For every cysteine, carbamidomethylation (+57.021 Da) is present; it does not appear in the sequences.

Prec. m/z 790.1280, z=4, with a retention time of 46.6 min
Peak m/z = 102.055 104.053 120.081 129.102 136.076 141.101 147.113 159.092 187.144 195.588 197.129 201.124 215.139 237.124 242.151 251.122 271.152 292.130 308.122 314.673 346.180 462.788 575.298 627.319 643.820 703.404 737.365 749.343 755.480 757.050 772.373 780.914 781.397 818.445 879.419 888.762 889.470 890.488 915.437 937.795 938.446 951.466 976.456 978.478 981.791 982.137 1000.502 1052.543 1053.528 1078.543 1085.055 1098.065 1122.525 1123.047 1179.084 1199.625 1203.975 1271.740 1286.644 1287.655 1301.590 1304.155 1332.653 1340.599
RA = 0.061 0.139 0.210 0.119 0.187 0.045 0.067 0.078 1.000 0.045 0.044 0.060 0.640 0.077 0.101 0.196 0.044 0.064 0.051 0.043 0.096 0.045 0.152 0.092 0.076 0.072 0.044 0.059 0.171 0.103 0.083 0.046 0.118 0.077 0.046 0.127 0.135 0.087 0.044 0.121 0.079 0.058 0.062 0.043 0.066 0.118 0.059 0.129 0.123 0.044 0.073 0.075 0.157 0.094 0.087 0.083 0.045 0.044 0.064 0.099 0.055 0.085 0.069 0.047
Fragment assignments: 147.113: y1 +K, 575.298: y5, 703.404: y6 +K, 818.445: y7 +D, 889.470: y8 +A, 1052.543: y9 +Y, 1199.625: y10 +F, 1286.644: y11 +S, 643.820: y11++, 1122.525: y19++, 1179.084: y20++ +L, 1332.653: y23++ +GSY, 888.762: y23+++, 937.795: y24+++ +F, 215.139: b2 +TL, 346.180: b3 +M, 879.419: b15++, 129.102: y1-H2O, 197.129: b2-H2O, 749.343: b13-NH3++, 187.144: a2, 201.124: int(LS), 292.130: int(FGS), 102.055: imm(E), 104.053: imm(M), 120.081: imm(F), 136.076: imm(Y), 159.092: imm(W), 1287.655: y11 isotope
What it could be:
- TLMFGSYLDDEKNWGLSFYADKPETTK picked at isotope +1 90%
Theoretical neutral mass: 3155.4798 Da
Backbone bonds with an ion: 14 of 26
From protein: Alpha-1-acid glycoprotein 2 (ORM2, P19652)
Order not shown by the fragments: T1-L2, G5-Y7, D9-G15, P23-T26

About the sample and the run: The biological source of the sample is Homo sapiens. Cleavage enzyme: trypsin. The experiment used HCD for fragmentation.